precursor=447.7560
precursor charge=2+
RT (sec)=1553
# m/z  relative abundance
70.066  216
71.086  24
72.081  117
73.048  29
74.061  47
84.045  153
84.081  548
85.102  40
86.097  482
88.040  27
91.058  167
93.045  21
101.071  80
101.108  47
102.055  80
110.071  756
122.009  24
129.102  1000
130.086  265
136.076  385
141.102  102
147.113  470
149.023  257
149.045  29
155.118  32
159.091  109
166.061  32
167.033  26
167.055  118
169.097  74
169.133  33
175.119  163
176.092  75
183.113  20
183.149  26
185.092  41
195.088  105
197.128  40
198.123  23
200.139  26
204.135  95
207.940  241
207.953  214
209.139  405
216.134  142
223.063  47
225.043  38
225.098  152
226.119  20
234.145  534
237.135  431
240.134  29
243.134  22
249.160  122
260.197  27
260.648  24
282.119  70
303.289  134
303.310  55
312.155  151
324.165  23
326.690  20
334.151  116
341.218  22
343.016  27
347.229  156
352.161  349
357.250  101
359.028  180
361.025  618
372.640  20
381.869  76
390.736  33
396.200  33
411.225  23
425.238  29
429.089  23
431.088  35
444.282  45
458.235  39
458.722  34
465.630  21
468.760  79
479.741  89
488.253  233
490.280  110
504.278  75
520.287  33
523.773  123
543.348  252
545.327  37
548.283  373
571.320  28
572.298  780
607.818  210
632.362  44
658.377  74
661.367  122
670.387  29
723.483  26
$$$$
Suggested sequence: HVDPVISK (0.95)
Elemental formula: C40H67N11O12
Backbone bonds with an ion: 5 of 7
Precursor neutral mass: 893.497 Da
Residues the ladder does not order: H1-V2, P4-V5
Fragment matches: 70.066 = Imm-P, 72.081 = Imm-V, 84.081 = Imm-K-NH3, 86.097 = Imm-L/I, 88.040 = Imm-D, 101.108 = Imm-K, 110.071 = Imm-H, 129.102 = y1-H2O, 130.086 = y1-NH3, 147.113 = y1, 209.139 = a2, 216.134 = y2-H2O, 234.145 = y2, 237.135 = b2, 312.155 = int VDP, 324.165 = a3, 334.151 = b3-H2O, 347.229 = y3, 352.161 = b3, 411.225 = int VDPV, 425.238 = int DPVI, 520.287 = a5, 543.348 = y5, 548.283 = b5, 658.377 = y6, 661.367 = b6

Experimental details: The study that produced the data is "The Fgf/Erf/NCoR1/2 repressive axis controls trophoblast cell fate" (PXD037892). The sample was obtained from Mus musculus. Experimental condition: strain: TSGFP trophoblast stem cell line; material: trophoblast stem cells; genotype: Tbl1x-3xFlag overexpression; treatment: PD0325901; dose: 3 µM; extract: anti-FLAG co-immunoprecipitation of nuclear extract, on-bead digest; method: Q Exactive HF. enzyme=trypsin. Fragmentation used: HCD.